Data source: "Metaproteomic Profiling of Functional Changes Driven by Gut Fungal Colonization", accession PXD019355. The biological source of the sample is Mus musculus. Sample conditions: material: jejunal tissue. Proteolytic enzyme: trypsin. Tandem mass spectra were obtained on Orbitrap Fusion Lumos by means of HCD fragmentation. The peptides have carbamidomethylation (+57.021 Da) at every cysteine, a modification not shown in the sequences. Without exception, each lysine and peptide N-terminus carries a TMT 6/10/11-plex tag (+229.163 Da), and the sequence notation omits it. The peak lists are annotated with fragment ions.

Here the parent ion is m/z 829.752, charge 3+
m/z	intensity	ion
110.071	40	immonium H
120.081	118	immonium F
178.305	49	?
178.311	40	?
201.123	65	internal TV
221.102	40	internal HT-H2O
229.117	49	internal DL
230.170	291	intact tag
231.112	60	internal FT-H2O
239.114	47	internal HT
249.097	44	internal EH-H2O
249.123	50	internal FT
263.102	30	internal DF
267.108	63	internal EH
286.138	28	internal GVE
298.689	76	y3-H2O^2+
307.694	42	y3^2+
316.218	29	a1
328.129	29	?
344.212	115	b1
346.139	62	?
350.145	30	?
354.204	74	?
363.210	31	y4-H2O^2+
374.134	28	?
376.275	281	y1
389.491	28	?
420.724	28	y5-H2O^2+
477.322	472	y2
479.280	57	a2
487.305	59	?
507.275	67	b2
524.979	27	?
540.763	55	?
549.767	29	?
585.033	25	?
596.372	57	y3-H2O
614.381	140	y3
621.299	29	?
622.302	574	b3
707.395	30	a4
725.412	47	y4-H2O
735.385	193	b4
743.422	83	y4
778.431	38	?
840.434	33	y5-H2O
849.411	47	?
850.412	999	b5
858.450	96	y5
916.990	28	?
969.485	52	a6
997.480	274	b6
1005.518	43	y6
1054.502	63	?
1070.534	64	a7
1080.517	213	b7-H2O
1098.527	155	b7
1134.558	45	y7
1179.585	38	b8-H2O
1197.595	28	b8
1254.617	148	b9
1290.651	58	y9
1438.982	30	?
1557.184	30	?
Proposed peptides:
  NYDLDFTVGVEFDEHTK, 0.99
Calculated monoisotopic mass: 2486.2371 Da; Explained intensity: 87%; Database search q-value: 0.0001; Residues whose order the peaks leave open: none